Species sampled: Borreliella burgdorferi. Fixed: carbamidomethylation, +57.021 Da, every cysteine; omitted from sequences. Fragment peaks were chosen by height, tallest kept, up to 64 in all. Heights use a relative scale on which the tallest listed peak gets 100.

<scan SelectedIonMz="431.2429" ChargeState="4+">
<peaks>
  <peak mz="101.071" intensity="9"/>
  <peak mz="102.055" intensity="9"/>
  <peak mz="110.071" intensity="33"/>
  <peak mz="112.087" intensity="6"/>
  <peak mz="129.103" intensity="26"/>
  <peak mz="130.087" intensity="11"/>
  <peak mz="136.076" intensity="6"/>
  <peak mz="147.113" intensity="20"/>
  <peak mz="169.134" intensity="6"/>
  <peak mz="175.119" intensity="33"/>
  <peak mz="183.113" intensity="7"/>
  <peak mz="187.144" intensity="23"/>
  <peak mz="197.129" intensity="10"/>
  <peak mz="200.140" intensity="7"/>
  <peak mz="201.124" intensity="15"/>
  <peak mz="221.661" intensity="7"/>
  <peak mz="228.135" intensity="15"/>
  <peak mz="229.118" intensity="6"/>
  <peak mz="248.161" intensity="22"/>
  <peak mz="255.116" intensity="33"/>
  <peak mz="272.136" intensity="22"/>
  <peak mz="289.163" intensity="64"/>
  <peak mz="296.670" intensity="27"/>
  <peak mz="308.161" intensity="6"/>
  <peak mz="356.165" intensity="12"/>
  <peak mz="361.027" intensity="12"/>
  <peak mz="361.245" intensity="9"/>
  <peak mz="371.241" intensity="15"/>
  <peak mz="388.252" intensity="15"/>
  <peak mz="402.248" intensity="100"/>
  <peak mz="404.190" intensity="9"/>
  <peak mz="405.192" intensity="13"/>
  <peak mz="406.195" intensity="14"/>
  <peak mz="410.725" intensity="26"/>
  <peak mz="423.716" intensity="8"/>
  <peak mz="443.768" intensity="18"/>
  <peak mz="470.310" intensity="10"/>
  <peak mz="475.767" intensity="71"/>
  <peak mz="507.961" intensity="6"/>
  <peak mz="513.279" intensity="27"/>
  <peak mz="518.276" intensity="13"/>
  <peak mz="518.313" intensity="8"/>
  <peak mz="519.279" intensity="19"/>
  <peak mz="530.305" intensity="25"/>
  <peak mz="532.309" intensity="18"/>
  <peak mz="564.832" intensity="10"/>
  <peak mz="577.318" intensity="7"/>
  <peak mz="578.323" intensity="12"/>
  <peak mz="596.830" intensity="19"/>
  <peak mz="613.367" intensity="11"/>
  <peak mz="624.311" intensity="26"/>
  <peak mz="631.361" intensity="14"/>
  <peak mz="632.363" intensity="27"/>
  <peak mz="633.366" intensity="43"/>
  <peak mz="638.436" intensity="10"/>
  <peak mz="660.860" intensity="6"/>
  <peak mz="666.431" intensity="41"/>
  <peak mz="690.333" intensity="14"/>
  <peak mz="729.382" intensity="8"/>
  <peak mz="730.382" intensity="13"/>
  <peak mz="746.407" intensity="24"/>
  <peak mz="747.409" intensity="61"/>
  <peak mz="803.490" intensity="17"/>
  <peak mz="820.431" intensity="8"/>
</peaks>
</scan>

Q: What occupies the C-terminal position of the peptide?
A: Arginine, written R.

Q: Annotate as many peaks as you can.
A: y3+ (402.248), b8++ (475.767), y2+ (289.163), b6+ (666.431), imm. H (110.071), y1+ (175.119), y4-NH3+ (513.279), y4+ (530.305), a2+ (187.144), y2-NH3+ (272.136), b10++ (596.830), b9++ (532.309), b7+ (803.490), internal IN (228.135), b3+ (371.241), a6+ (638.436), b2-H2O+ (197.129), b4+ (470.310), imm. E (102.055), imm. Q (101.071), internal IN-CO (200.140), b11++ (660.860), imm. R-NH3 (112.087)

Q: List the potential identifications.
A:
1. TIRVPVHM(ox)IEQINR, 99%